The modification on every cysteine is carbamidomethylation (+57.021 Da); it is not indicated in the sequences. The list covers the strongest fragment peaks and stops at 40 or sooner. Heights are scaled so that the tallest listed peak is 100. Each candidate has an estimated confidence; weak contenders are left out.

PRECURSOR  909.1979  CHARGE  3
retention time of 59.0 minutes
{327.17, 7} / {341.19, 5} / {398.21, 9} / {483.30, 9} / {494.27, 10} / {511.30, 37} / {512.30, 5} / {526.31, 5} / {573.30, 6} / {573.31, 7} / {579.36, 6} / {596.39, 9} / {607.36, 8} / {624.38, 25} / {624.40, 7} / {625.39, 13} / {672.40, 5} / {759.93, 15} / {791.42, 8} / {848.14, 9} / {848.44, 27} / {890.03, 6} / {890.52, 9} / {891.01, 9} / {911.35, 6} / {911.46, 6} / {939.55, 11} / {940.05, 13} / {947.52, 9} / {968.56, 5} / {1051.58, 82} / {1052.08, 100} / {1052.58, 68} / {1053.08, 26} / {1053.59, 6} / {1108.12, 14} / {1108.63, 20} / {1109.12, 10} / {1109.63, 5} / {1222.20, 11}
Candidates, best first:
  LAVNLIPFPRLHFFLVGFAPLTSR	90%
Chemical formula: C134H205N33O28 | Precursor error: +3.2 ppm | Bond coverage: 9 of 23 | Observed mass: 2724.572 Da | Stretches of unproven order: L1-A2, V3-N4, P7-F13, F14-L15, F18-A19, P20-R24
Fragment matches:
1052.08 y18^2
511.30 b5
848.44 y8
624.38 b6
1108.63 y19^2
759.93 b13^2
940.05 b16^2
494.27 b5-NH3
483.30 a5 or b9^2
848.14 y22^3
947.52 y9
398.21 b4
890.52 b15^2
596.39 a6
607.36 b6-NH3
791.42 y7
573.31 y5
968.56 b17^2
512.30 b5 13C

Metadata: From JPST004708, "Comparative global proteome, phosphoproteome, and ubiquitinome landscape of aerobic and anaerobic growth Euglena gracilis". Taxonomy: Euglena gracilis. Recorded for this sample: strain: NIES-48; material: cells; treatment: anaerobic (sealed, dark, no shaking, 2 days); medium: nitrogen-free modified Cramer-Myers medium pH 3.5; extract: K-epsilon-GG ubiquitin remnant peptide enrichment; method: timsTOF HT, 60 min gradient, DDA. Protease: trypsin. The fragment scans are low resolution (about ±0.5 m/z).